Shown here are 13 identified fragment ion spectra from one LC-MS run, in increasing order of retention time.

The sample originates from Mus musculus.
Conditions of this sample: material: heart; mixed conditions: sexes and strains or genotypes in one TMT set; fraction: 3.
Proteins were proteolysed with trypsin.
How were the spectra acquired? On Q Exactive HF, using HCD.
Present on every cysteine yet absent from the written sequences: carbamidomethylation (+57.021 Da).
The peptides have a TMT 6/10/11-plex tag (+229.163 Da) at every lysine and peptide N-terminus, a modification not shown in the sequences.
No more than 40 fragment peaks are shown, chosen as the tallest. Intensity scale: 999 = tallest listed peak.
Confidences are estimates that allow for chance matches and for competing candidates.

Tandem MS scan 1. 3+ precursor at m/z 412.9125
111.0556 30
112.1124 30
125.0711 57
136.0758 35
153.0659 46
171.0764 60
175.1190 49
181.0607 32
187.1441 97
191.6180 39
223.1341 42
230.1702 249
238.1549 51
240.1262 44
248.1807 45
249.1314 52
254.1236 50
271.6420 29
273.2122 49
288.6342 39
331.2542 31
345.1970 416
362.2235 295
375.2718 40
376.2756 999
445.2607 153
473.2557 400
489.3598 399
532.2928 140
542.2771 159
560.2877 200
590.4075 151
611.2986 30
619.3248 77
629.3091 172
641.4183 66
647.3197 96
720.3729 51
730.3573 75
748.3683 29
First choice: DQSSTLK
Est. probability: 99%
Modifications: only the fixed ones
Chemical formula: C47[13C]8H95N11[15N]2O18
Interpreted peaks:
mz,ion
230.17,cleaved tag
345.20,b1
376.28,y1
445.26,a2
473.26,b2
489.36,y2
532.29,a3
542.28,b3-18
560.29,b3
590.41,y3
619.32,a4
629.31,b4-18
647.32,b4
720.37,a5
730.36,b5-18
748.37,b5

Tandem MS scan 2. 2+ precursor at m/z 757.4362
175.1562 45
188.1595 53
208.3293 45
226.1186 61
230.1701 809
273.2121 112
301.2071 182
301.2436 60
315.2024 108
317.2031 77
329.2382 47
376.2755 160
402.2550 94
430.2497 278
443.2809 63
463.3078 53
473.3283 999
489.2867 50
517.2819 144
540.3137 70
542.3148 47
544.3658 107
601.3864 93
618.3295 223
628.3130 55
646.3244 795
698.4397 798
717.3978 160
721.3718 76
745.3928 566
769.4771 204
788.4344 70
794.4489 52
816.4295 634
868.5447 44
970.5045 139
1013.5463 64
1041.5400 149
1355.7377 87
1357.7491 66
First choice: AESEVAPGAPK
Est. probability: 99%
Modifications: only the fixed ones
Chemical formula: C61[13C]8H114N14[15N]2O21
Interpreted peaks:
mz,ion
226.12,int. APG
230.17,cleaved tag
273.21,a1
301.21,b1
376.28,y1
402.26,a2
430.25,b2
473.33,y2
489.29,a3
517.28,b3
544.37,y3
601.39,y4
618.33,a4
628.31,b4-18
646.32,b4
698.44,y5
717.40,a5
745.39,b5
769.48,y6
788.43,a6
816.43,b6
868.54,y7
970.50,b8
1013.55,a9
1041.54,b9

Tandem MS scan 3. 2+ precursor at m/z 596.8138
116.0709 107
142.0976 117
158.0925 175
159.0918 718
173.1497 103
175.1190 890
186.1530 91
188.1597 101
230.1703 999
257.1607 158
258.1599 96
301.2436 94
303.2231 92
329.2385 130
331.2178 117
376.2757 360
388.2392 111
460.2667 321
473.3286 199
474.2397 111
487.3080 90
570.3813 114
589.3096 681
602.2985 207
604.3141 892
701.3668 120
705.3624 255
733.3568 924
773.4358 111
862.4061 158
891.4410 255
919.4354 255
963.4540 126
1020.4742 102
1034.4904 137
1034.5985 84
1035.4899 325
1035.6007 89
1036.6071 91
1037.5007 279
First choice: TGTDEWVR
Est. probability: 99%
Modifications: only the fixed ones
Chemical formula: C49[13C]4H82N13[15N]O17
Interpreted peaks:
mz,ion
158.09,y1-17
159.09,Imm-W
175.12,y1
230.17,cleaved tag
257.16,y2-17
303.22,a1
331.22,b1
388.24,b2
460.27,y3
589.31,y4
604.31,b4
705.36,a5
733.36,b5
862.41,y7
891.44,a6
919.44,b6

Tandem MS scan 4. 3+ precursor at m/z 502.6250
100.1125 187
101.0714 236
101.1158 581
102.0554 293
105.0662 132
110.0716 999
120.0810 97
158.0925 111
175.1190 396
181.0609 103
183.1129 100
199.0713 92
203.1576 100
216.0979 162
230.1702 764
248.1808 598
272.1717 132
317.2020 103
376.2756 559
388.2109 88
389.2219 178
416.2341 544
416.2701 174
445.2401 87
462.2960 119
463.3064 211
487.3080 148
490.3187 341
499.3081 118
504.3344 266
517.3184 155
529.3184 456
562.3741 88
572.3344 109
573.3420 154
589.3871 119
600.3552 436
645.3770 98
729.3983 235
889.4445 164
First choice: SVTQEDIQK
Est. probability: 99%
Modifications: only the fixed ones
Chemical formula: C59[13C]8H114N14[15N]2O22
Interpreted peaks:
mz,ion
101.07,Imm-Q
102.06,Imm-E
230.17,cleaved tag
317.20,b1
376.28,y1
416.27,b2
487.31,y2-17
499.31,b3-18
504.33,y2
517.32,b3
645.38,b4
889.44,b6

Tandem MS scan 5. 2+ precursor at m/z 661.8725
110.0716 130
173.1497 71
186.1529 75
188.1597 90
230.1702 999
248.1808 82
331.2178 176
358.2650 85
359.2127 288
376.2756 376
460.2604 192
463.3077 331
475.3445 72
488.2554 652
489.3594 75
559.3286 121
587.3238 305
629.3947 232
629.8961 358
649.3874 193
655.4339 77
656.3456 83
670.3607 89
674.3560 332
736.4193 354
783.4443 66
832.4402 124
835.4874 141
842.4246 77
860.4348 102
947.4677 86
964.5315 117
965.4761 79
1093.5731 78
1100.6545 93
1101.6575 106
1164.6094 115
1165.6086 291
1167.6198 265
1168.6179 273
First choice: EEVSWSK
Est. probability: 99%
Modifications: only the fixed ones
Chemical formula: C54[13C]8H97N11[15N]2O18
Interpreted peaks:
mz,ion
230.17,cleaved tag
331.22,a1
358.27,y1-18
359.21,b1
376.28,y1
460.26,a2
463.31,y2
488.26,b2
559.33,a3
587.32,b3
649.39,y3
656.35,b4-18
674.36,b4
736.42,y4
832.44,a5
835.49,y5
842.42,b5-18
860.43,b5
947.47,b6
964.53,y6

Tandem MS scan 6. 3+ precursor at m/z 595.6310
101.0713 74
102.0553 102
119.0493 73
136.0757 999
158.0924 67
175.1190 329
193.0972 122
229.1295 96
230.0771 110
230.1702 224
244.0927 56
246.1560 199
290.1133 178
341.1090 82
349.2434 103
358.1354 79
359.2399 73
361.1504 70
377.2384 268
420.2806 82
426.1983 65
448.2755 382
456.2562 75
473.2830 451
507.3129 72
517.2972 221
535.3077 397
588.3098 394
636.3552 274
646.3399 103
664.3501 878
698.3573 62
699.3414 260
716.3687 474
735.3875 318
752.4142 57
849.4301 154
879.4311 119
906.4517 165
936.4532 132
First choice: FASEANGYQDNIAR
Est. probability: 99%
Modifications: only the fixed ones
Chemical formula: C74[13C]4H118N21[15N]O26
Interpreted peaks:
mz,ion
101.07,Imm-Q
102.06,Imm-E
136.08,Imm-Y
158.09,y1-17
175.12,y1
229.13,y2-17
230.08,int. DN
230.17,cleaved tag
244.09,int. QD
246.16,y2
349.24,a1
358.14,int. QDN
359.24,y3
377.24,b1
420.28,a2
448.28,b2
456.26,y4-17
473.28,y4
507.31,a3
517.30,b3-18
535.31,b3
588.31,y5
636.36,a4
646.34,b4-18
664.35,b4
698.36,y6-18
699.34,y6-17
716.37,y6
735.39,b5
849.43,b6
879.43,y7
906.45,b7
936.45,y8

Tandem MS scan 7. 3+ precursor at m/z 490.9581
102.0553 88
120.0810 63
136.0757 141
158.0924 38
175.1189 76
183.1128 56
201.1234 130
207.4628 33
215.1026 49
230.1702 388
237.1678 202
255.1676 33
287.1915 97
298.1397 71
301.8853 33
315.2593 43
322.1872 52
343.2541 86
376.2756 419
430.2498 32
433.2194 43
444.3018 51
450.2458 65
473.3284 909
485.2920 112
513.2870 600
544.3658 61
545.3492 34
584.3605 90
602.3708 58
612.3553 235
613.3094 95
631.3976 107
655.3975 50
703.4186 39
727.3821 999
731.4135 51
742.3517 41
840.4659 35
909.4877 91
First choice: GPEVDISAPK
Est. probability: 99%
Modifications: only the fixed ones
Chemical formula: C60[13C]8H113N13[15N]2O20
Interpreted peaks:
mz,ion
102.06,Imm-E
183.11,int. IS-18
201.12,int. IS
215.10,int. VD
230.17,cleaved tag
237.17,y2^2
287.19,b1
376.28,y1
473.33,y2
485.29,a3
513.29,b3
544.37,y3
584.36,a4
612.36,b4
631.40,y4
727.38,b5
840.47,b6
909.49,b7-18
Probably mixed in: LTTGEEYQFR [z=3] - y1 175.12, y2 322.19, b2 444.30, y3 450.25, b3 545.35, b4 602.37, y4 613.31, b5 731.41, y5 742.35

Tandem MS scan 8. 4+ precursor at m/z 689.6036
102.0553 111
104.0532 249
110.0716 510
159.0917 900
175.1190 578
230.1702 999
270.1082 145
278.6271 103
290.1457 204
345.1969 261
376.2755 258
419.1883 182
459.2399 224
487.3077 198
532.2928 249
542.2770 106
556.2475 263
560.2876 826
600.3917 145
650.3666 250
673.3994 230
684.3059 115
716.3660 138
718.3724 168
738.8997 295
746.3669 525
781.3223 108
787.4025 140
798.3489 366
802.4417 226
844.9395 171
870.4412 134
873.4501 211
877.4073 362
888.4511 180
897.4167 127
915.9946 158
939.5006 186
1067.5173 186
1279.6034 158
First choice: DNTWMLEKPDGLVNQHEDR
Est. probability: 99%
Modifications: only the fixed ones
Chemical formula: C113[13C]8H189N31[15N]2O38S
Interpreted peaks:
mz,ion
102.06,Imm-E
104.05,Imm-M
110.07,Imm-H
159.09,Imm-W
175.12,y1
230.17,cleaved tag
270.11,int. PDG
278.63,y4^2
290.15,y2
345.20,b1
419.19,y3
459.24,b2
487.31,int. EK
532.29,a3
542.28,b3-18
556.25,y4
560.29,b3
600.39,int. LEK
684.31,y5
718.37,a4
738.90,b8^2
746.37,b4
781.32,y6-17
798.35,y6
844.94,b10^2
873.45,b11^2
877.41,b5
897.42,y7
1067.52,y9
1279.60,y11

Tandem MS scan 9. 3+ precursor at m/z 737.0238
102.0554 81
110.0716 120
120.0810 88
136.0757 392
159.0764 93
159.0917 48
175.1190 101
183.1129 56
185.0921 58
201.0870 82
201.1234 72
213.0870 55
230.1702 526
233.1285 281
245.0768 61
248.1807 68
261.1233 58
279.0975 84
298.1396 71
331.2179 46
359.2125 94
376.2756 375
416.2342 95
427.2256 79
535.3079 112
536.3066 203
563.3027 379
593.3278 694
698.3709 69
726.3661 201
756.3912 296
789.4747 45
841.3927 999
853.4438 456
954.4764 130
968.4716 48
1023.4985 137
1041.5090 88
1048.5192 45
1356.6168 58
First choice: EGFYDLSAEDPYGCK
Est. probability: 99%
Modifications: only the fixed ones
Chemical formula: C93[13C]8H147N19[15N]2O32S
Interpreted peaks:
mz,ion
102.06,Imm-E
120.08,Imm-F
136.08,Imm-Y
159.08,int. SA
183.11,int. LS-18
185.09,int. DP-28
201.09,int. AE
201.12,int. LS
213.09,int. DP
230.17,cleaved tag
233.13,int. PY-28
245.08,int. ED
261.12,int. PY
279.10,int. YD
331.22,a1
359.21,b1
376.28,y1
416.23,b2
427.23,y5^2
535.31,a3
536.31,y2
563.30,b3
593.33,y3
698.37,a4
726.37,b4
756.39,y4
841.39,b5
853.44,y5
954.48,b6
968.47,y6
1023.50,b7-18
1041.51,b7
1356.62,b10

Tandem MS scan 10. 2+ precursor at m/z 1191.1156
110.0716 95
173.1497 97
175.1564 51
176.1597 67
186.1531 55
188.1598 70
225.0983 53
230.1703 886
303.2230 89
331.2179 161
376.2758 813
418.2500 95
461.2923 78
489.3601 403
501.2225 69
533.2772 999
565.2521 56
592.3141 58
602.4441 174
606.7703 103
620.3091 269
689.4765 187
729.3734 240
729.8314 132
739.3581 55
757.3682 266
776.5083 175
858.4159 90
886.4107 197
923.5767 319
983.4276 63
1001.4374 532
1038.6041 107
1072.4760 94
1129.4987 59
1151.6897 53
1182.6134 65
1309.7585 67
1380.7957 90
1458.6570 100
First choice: TSDSHEDAGTLDFSSLLK
Est. probability: 99%
Modifications: only the fixed ones
Chemical formula: C97[13C]8H167N23[15N]2O37
Interpreted peaks:
mz,ion
110.07,Imm-H
225.10,int. SH
230.17,cleaved tag
303.22,a1
331.22,b1
376.28,y1
418.25,b2
489.36,y2
533.28,b3
565.25,b9^2
592.31,a4
602.44,y3
606.77,b10-18^2
620.31,b4
689.48,y4
729.37,a5
729.83,b12^2
739.36,b5-18
757.37,b5
776.51,y5
858.42,a6
886.41,b6
923.58,y6
983.43,b7-18
1001.44,b7
1038.60,y7
1072.48,b8
1129.50,b9
1151.69,y8
1182.61,precursor-17^2
1309.76,y10
1380.80,y11
1458.66,b12

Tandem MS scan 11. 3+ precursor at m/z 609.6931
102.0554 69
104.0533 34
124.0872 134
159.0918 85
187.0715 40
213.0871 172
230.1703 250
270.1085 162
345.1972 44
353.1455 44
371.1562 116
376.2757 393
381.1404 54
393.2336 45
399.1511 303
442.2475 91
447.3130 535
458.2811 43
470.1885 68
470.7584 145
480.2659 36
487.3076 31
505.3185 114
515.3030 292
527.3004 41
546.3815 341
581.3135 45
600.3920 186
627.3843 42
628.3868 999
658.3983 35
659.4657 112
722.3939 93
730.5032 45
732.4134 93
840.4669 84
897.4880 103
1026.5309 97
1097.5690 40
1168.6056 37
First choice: DLGIPDGEAALVAK
Est. probability: 99%
Modifications: only the fixed ones
Chemical formula: C76[13C]8H141N17[15N]2O25
Interpreted peaks:
mz,ion
102.06,Imm-E
187.07,int. GE
213.09,int. PD
230.17,cleaved tag
270.11,int. PDG
345.20,b1
376.28,y1
399.15,int. PDGE
447.31,y2
458.28,b2
470.19,int. PDGEA
487.31,a3
515.30,b3
546.38,y3
600.39,a4
628.39,b4
659.47,y4
730.50,y5
840.47,b6
897.49,b7
1026.53,b8
1097.57,b9
1168.61,b10

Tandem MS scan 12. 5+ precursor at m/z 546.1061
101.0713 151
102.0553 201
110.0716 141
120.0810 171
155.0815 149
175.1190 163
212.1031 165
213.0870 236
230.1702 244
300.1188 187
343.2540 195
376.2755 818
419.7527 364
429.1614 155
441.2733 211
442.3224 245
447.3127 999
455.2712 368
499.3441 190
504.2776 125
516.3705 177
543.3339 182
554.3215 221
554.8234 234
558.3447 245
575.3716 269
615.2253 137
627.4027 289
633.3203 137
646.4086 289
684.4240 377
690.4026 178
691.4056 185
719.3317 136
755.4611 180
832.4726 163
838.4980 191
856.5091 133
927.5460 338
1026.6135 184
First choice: LVGQGATAVLLDVPDSEGEAQAK
Est. probability: 99%
Modifications: only the fixed ones
Chemical formula: C113[13C]8H202N28[15N]2O40
Interpreted peaks:
mz,ion
101.07,Imm-Q
102.06,Imm-E
213.09,int. PD
230.17,cleaved tag
300.12,int. PDS
343.25,b1
376.28,y1
429.16,int. PDSE
441.27,int. VLLD
442.32,b2
447.31,y2
499.34,b3
558.34,y3-17
575.37,y3
615.23,int. PDSEGE
627.40,b4
646.41,y4
684.42,b5
755.46,b6
832.47,y6
838.50,b7-18
856.51,b7
927.55,b8
1026.61,b9

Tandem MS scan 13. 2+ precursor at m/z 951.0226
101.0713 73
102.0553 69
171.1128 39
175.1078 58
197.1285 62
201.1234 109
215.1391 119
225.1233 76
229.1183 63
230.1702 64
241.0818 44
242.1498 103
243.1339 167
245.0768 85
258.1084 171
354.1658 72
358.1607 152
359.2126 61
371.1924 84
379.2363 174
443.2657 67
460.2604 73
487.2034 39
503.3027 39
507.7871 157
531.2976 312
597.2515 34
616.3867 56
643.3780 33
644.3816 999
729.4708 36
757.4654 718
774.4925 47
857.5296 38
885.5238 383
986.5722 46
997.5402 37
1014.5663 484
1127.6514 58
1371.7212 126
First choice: ETALLQELEDLELGV
Est. probability: 99%
Modifications: only the fixed ones
Chemical formula: C81[13C]4H142N17[15N]O30
Interpreted peaks:
mz,ion
101.07,Imm-Q
102.06,Imm-E
171.11,int. LG
175.11,y2
201.12,int. DL-28
215.14,int. EL-28
225.12,int. EL-18
229.12,int. DL
230.17,cleaved tag
242.15,int. LQ
243.13,int. EL
245.08,int. ED
258.11,int. QE
358.16,int. LED
359.21,b1
371.19,int. LQE
460.26,b2
487.20,int. ELED
503.30,a3
531.30,b3
616.39,a4
644.38,b4
729.47,a5
757.47,b5
857.53,a6
885.52,b6
986.57,a7
997.54,b7-17
1014.57,b7
1127.65,b8
1371.72,b10